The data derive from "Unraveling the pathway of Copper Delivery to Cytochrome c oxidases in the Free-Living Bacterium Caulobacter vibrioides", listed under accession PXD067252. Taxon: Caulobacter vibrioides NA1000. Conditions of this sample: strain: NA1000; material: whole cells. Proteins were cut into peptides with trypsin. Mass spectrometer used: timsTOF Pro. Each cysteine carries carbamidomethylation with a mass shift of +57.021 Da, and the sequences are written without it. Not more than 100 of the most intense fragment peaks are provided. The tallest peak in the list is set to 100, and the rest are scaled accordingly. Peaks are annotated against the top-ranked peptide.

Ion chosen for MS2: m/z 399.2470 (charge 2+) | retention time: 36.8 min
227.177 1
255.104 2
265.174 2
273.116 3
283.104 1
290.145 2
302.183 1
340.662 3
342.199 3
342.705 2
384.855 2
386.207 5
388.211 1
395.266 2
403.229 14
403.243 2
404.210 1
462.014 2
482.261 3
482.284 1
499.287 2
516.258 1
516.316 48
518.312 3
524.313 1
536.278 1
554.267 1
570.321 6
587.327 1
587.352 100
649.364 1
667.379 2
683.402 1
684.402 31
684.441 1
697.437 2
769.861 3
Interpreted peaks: y5 = 587.352; y4 = 516.316; y6 = 684.402; y3 = 403.229; y5-NH3 = 570.321; y3-NH3 = 386.207; internal LLD = 342.199; y2-NH3 = 273.116; y2 = 290.145; y6^2 = 342.705; y6-NH3 = 667.379; y4-NH3 = 499.287; b4 = 395.266
Putative peptide: LPALLDR (98%)
Mods: none; Theoretical neutral mass: 796.4807 Da; Mass error: -1.6 ppm; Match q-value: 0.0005